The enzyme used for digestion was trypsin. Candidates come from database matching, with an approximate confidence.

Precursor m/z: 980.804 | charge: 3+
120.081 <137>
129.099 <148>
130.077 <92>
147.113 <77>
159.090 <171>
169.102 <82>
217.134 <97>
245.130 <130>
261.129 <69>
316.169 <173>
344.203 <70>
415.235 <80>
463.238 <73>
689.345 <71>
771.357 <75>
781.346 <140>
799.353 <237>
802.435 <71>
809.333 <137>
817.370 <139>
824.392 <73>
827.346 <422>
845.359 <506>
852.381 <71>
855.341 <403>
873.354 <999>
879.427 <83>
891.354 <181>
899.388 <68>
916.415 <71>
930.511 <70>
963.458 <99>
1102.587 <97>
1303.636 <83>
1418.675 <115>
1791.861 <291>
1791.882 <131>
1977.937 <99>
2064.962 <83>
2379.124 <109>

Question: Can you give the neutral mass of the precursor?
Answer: It comes to 2939.390 Da, via (m/z − 1.00728) × 3.

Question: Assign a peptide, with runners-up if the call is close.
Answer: FPAFVWQSWPYLDEDEKLEGDLQK
Chance of being right: 0.99
Also possible: none

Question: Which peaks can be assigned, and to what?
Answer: 147.113 (y1 +K) | 689.345 (y6) | 802.435 (y7 +L) | 930.511 (y8 +K) | 1303.636 (y11 +EDE) | 1418.675 (y12 +D) | 1791.861 (y15 +PYL) | 1977.937 (y16 +W) | 2064.962 (y17 +S) | 2379.124 (y19 +WQ) | 245.130 (b2 +FP) | 316.169 (b3 +A) | 463.238 (b4 +F) | 963.458 (b8) | 217.134 (a2) | 415.235 (internal-PAFV) | 120.081 (imm. F) | 159.090 (imm. W)

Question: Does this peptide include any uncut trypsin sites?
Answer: 1, C-terminal to K17.